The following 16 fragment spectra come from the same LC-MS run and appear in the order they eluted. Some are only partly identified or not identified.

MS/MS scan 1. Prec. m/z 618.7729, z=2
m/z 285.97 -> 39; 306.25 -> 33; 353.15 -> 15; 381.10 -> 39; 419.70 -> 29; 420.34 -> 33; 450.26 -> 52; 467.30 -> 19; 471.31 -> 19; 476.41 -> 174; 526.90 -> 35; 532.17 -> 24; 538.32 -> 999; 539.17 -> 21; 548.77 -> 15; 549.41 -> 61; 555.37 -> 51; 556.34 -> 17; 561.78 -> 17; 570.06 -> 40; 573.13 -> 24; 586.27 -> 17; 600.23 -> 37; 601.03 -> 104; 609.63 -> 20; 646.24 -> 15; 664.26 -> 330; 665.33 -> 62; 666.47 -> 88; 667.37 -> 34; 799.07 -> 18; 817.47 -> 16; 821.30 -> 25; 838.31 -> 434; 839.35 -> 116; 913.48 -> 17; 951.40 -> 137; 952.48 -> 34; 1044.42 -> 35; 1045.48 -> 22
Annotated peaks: 306.25 (y2+) | 420.34 (y3+) | 549.41 (y4+) | 664.26 (y5+) | 838.31 (y6+) | 419.70 (y6++) | 951.40 (y7+) | 476.41 (y7++) | 285.97 (b3+) | 573.13 (b5+) | 532.17 (y4-NH3+) | 821.30 (y6-NH3+) | 381.10 (b4-H2O+) | 555.37 (b5-H2O+) | 1044.42 (b9-H2O+) | 556.34 (b5-H2O+ M+1) | 665.33 (y5+ M+1) | 839.35 (y6+ M+1) | 952.48 (y7+ M+1)
Top hit: EGVLC[+71.0371]DENMR - probable
Modifications: propionamide on C5 | Calculated mass: 1235.5275 Da

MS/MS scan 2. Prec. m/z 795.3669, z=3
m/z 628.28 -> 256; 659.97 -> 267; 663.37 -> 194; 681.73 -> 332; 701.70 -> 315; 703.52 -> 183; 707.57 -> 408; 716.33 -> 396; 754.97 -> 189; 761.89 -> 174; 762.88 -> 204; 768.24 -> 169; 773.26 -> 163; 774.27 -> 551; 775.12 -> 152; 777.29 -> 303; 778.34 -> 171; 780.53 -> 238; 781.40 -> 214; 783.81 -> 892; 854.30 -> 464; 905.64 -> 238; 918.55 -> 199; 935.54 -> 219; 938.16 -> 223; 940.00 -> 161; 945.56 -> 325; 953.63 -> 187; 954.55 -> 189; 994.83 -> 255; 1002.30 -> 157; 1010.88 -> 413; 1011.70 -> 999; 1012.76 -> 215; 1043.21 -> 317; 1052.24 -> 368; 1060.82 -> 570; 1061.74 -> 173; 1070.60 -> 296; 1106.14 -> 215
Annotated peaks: 659.97 (y6+) | 1010.88 (y18++) | 1043.21 (b9+) | 953.63 (y17++ or b17-H2O++) | 1060.82 (y19++ or b19-H2O++)
Top hit: YTVN[+0.9840]GKESYM[+15.9949]GTTQFEAVDAR - outside chance

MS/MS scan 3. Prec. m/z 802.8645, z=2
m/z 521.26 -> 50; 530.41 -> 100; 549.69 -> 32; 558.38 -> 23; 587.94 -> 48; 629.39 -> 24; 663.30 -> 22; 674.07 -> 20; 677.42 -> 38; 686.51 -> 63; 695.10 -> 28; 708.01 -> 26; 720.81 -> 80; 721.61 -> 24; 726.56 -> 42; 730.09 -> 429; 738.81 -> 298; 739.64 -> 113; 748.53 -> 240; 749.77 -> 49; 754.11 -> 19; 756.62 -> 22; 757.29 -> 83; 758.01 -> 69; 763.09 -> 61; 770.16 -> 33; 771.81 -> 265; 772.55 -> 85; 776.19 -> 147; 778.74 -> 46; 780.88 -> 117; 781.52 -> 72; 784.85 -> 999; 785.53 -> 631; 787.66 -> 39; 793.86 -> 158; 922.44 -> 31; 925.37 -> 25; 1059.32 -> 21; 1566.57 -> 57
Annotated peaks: no assignments
Top hit: unidentified

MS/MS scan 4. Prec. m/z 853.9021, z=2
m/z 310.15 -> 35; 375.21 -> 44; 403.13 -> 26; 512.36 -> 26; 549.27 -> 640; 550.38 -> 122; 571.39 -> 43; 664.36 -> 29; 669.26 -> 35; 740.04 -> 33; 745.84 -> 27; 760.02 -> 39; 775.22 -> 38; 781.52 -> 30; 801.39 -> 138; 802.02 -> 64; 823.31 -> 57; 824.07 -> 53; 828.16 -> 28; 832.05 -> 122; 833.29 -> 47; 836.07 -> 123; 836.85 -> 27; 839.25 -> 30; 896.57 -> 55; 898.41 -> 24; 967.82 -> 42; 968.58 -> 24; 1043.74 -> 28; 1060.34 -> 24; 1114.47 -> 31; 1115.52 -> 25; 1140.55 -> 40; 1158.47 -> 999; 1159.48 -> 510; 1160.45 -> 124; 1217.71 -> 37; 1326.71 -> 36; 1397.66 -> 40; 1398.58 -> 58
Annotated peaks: no assignments
Top hit: not identified

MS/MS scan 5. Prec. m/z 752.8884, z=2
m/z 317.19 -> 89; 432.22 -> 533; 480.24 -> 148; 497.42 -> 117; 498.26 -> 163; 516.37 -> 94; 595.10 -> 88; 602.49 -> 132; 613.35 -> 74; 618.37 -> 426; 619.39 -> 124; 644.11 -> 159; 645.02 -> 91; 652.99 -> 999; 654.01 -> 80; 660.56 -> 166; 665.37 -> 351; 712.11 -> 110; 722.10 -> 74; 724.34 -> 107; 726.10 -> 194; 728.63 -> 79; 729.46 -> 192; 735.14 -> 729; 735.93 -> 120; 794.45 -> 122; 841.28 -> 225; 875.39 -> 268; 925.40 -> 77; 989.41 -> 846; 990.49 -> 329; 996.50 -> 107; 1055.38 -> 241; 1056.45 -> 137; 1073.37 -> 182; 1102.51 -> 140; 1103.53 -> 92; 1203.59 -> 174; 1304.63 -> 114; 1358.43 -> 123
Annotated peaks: 317.19 (y3+) | 432.22 (y4+) | 618.37 (y5+) | 875.39 (y7+) | 989.41 (y8+) | 1102.51 (y9+) | 1203.59 (y10+) | 602.49 (y10++) | 1304.63 (y11+) | 652.99 (y11++) | 516.37 (b5+) | 1073.37 (b9+) | 498.26 (b5-H2O+) | 613.35 (b6-NH3+) | 619.39 (y5+ M+1) | 990.49 (y8+ M+1) | 1103.53 (y9+ M+1)
Top hit: SITTLNEQWN[+0.9840]GLK - secure
Modifications: deamidation on N10 | Calculated mass: 1503.7569 Da

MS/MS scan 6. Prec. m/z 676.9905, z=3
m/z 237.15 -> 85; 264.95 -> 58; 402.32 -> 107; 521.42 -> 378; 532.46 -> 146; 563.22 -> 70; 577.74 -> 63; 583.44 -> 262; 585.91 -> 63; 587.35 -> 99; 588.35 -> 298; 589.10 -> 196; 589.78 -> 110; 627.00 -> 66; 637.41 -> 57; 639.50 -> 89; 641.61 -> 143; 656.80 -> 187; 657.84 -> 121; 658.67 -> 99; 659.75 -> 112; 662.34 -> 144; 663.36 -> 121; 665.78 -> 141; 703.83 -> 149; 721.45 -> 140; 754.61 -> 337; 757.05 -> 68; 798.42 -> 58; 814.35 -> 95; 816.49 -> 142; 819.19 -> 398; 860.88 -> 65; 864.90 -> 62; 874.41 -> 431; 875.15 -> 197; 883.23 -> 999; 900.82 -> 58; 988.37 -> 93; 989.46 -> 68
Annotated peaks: 402.32 (y3+) | 588.35 (y5+) | 816.49 (y7+) | 521.42 (y9++) | 577.74 (y10++) | 703.83 (y12++) | 754.61 (y13++) | 819.19 (y14++) | 883.23 (y15++) | 264.95 (b2+) | 988.37 (b8+) | 721.45 (b12++) | 757.05 (b13++) | 814.35 (b14++) | 798.42 (y7-H2O+) | 237.15 (a2+) | 989.46 (b8+ M+1)
Top hit: TYQETETIPQEVADQVR with a sodium ion in place of a proton (+21.982 Da) (unlocalised) - probable

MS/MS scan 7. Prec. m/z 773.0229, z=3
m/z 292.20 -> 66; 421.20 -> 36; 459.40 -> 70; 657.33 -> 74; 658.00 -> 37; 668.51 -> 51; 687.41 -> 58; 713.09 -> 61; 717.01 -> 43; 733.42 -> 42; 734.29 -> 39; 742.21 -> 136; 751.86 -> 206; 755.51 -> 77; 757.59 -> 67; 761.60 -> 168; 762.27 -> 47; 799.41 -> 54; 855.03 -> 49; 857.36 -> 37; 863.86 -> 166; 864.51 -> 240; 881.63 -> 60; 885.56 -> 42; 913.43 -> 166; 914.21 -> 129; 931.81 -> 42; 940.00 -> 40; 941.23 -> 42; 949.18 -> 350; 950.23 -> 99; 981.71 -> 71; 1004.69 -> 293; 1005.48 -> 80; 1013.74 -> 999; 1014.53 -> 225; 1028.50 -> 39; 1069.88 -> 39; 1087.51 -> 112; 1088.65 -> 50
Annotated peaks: 687.41 (y7+) | 885.56 (y9+) | 657.33 (y13++) | 863.86 (y16++) | 913.43 (y17++) | 949.18 (y18++) | 1013.74 (y19++) | 292.20 (b2+) | 421.20 (b3+) | 742.21 (b6+) | 857.36 (b7+) | 717.01 (b12++) | 1028.50 (b19++) | 1004.69 (y19-H2O++ or b8+)
Top hit: YQEAVEDM[+15.9949]PC[+57.0215]GNVVGLVGVDK with a sodium ion in place of a proton (+21.982 Da); the site is not settled - uncertain

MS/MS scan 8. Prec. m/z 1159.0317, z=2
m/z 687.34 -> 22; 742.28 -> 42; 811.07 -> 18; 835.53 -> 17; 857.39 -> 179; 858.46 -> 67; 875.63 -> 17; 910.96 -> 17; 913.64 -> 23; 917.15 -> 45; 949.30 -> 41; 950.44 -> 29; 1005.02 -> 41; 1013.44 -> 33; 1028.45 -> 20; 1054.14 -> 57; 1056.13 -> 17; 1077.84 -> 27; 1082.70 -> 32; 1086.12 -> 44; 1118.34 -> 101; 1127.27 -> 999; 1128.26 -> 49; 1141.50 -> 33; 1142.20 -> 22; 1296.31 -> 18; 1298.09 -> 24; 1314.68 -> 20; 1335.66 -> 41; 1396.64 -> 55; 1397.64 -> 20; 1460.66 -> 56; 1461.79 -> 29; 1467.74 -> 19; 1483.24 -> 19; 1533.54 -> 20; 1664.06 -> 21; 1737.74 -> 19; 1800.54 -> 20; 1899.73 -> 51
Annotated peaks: 687.34 (y7+) | 1460.66 (y14+) | 913.64 (y17++) | 1013.44 (y19++) | 742.28 (b6+) | 857.39 (b7+) | 1899.73 (b17+) | 858.46 (b7+ M+1) | 1461.79 (y14+ M+1)
Top hit: YQEAVEDM[+15.9949]PC[+57.0215]GNVVGLVGVDK with a sodium ion in place of a proton (+21.982 Da) (unlocalised) - probable

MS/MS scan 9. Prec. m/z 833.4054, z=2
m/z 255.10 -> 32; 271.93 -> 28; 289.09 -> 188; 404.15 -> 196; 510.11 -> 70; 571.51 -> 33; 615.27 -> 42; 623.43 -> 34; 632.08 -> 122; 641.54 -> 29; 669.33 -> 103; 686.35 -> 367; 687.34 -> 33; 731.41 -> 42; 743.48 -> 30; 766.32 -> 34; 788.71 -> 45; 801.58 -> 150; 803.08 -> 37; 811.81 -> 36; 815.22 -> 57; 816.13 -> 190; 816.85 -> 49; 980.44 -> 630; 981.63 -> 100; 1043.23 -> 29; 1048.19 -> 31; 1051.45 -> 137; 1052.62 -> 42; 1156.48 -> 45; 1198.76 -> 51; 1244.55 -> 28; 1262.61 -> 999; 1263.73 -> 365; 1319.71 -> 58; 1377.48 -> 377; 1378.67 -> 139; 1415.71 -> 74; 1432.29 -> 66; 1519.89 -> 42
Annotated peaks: 510.11 (y4+) | 623.43 (y5+) | 980.44 (y8+) | 1051.45 (y9+) | 1262.61 (y11+) | 632.08 (y11++) | 1377.48 (y12+) | 289.09 (b2+) | 404.15 (b3+) | 615.27 (b5+) | 686.35 (b6+) | 1043.23 (b9+) | 1156.48 (b10+) | 1319.71 (b11+) | 1519.89 (b13+) | 1244.55 (y11-H2O+) | 271.93 (b2-NH3+) | 669.33 (b6-NH3+) | 766.32 (b7-NH3+) | 1415.71 (b12-NH3+) | 687.34 (b6+ M+1) | 981.63 (y8+ M+1) | 1052.62 (y9+ M+1) | 1263.73 (y11+ M+1) | 1378.67 (y12+ M+1)
Top hit: NC[+71.0371]DPNAPLM[+15.9949]LYISK - favoured

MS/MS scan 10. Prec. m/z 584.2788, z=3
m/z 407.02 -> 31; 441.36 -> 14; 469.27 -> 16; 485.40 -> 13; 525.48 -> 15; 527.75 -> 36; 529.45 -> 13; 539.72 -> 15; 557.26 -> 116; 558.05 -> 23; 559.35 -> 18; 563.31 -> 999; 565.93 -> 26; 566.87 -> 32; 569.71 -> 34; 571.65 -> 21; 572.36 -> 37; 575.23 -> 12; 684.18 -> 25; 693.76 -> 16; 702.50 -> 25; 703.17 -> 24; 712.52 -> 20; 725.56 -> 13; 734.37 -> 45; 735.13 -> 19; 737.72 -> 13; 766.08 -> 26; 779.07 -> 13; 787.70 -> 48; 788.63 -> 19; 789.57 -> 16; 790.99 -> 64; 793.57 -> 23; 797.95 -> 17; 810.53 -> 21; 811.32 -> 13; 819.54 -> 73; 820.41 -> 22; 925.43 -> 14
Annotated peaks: 734.37 (y11++) | 790.99 (y12++) | 819.54 (y13++)
Top hit: LGITYPEIYNM[+15.9949]QVR, carrying a calcium ion in place of two protons (+37.947 Da) at an undetermined site - uncertain

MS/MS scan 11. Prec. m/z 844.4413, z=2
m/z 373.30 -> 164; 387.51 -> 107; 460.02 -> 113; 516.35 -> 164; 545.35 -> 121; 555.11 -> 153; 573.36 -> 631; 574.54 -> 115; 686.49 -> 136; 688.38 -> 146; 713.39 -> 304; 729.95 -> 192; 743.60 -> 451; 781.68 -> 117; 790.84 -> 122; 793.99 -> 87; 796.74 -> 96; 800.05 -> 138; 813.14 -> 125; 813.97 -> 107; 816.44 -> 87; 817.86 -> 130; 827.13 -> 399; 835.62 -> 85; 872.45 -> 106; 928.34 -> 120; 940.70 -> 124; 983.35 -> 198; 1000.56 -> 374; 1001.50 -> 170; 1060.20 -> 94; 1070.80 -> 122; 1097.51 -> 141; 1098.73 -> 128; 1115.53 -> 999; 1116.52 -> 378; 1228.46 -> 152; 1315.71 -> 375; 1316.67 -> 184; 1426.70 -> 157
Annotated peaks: 516.35 (y4+) | 686.49 (y6+) | 743.60 (y7+) | 872.45 (y8+) | 1000.56 (y9+) | 1315.71 (y12+) | 373.30 (b3+) | 688.38 (b6+) | 816.44 (b7+) | 1426.70 (y13-NH3+) | 713.39 (y13-H2O++) | 928.34 (b8-NH3+) | 1097.51 (b10-H2O+) | 545.35 (a5+) | 573.36 (y5+ or b5+) | 1115.53 (y10+ or b10+) | 835.62 (p-H2O++) | 1001.50 (y9+ M+1) | 1316.67 (y12+ M+1)
Top hit: PFQSIDQEGIGELVR - secure
Modifications: none | Calculated mass: 1686.8577 Da

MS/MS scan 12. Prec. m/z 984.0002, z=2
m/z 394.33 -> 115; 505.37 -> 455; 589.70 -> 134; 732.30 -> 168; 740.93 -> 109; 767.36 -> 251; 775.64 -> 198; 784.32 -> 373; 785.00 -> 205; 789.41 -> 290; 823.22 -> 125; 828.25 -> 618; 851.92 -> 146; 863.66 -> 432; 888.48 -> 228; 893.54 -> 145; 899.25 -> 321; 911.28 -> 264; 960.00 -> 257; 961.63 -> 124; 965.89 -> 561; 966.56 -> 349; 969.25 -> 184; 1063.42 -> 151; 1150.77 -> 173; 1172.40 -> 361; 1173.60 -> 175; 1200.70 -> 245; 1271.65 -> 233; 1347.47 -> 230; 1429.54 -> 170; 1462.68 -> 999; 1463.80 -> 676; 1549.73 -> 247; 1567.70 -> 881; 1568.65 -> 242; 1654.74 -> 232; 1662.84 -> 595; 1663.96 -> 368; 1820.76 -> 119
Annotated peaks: no assignments
Top hit: no confident match

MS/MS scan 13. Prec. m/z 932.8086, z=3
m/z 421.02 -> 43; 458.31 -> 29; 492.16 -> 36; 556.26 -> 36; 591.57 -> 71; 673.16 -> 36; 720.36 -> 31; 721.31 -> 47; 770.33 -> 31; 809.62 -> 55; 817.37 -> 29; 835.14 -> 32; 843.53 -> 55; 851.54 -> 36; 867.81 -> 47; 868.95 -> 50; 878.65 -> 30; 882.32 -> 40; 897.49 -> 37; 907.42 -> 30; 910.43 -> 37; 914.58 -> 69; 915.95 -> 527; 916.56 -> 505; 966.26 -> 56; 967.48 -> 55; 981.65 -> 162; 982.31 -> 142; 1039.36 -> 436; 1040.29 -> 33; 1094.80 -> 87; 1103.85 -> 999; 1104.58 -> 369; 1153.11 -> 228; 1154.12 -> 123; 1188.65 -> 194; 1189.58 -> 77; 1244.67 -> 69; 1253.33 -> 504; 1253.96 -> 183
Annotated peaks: no assignments
Top hit: no reliable match

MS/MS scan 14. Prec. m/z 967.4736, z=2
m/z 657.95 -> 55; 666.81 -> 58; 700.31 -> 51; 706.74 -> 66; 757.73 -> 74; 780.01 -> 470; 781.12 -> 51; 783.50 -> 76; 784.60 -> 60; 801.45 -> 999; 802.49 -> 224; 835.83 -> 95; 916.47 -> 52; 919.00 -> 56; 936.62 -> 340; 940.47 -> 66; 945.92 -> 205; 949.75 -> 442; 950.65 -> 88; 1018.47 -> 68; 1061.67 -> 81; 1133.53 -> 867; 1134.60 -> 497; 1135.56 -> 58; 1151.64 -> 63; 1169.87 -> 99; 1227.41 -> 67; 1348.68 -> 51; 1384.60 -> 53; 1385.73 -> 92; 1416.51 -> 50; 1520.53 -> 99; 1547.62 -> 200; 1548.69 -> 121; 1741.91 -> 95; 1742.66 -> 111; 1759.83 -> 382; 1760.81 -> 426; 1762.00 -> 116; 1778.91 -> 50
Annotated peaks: no assignments
Top hit: no peptide assigned

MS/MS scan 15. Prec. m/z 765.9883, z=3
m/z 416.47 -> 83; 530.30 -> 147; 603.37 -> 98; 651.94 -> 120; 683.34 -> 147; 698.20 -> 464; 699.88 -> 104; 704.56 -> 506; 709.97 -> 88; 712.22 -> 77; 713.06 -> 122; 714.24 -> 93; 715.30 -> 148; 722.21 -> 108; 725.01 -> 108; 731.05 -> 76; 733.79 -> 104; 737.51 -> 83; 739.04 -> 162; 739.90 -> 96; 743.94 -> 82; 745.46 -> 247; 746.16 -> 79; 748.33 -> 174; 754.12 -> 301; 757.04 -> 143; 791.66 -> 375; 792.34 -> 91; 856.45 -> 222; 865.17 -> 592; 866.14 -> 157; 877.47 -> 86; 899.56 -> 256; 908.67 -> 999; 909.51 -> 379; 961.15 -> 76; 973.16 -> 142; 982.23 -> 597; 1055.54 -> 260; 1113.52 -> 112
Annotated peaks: 683.34 (y6+) | 530.30 (y9++) | 712.22 (y12++) | 791.66 (y14++) | 865.17 (y15++) | 908.67 (y16++) | 982.23 (y17++) | 1055.54 (y18++) | 715.30 (b6+) | 733.79 (b13++) | 899.56 (y16-H2O++) | 725.01 (b13-H2O++)
Top hit: ADFFSFGTNDLTQM[+15.9949]GC[+57.0215]GFSR, carrying a sodium ion in place of a proton (+21.982 Da) at an undetermined site - uncertain

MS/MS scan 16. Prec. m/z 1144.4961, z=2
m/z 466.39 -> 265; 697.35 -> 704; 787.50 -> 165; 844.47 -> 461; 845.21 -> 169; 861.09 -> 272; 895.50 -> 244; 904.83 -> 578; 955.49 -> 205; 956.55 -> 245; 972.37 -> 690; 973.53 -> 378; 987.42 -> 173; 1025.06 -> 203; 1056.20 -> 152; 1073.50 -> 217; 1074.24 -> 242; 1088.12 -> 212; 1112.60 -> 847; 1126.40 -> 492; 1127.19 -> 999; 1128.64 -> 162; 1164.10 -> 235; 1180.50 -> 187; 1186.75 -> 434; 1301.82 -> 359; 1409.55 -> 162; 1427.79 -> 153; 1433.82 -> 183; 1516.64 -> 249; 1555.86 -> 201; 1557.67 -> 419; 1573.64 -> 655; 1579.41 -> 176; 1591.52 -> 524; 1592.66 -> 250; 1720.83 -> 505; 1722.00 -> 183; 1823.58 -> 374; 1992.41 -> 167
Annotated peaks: 466.39 (y4+) | 697.35 (y6+) | 844.47 (y7+) | 972.37 (y8+) | 1073.50 (y9+) | 1186.75 (y10+) | 1301.82 (y11+) | 1516.64 (y13+) | 1573.64 (y14+) | 787.50 (y14++) | 1720.83 (y15+) | 861.09 (y15++) | 904.83 (y16++) | 987.42 (b9+) | 1591.52 (b14+) | 955.49 (y8-NH3+) | 1555.86 (y14-H2O+) | 895.50 (y16-H2O++) | 1427.79 (b13-NH3+) | 973.53 (y8+ M+1) | 1592.66 (b14+ M+1) | 1722.00 (y15+ M+1)
Top hit: ADFFSFGTNDLTQM[+15.9949]GC[+71.0371]GFSR - favoured

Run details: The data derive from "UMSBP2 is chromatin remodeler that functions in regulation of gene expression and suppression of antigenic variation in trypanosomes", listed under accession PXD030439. Material from Trypanosoma brucei was analysed. The sample: material: cell lysate; treatment: affinity pull-down with TbUMSBP2 bait; extract: high-salt eluate, SDS-PAGE gel band, tryptic digest. Peptides were generated by digestion with trypsin. Fragmentation: CID; instrument: LTQ Orbitrap. Expect fragment mass errors of up to 0.5 m/z.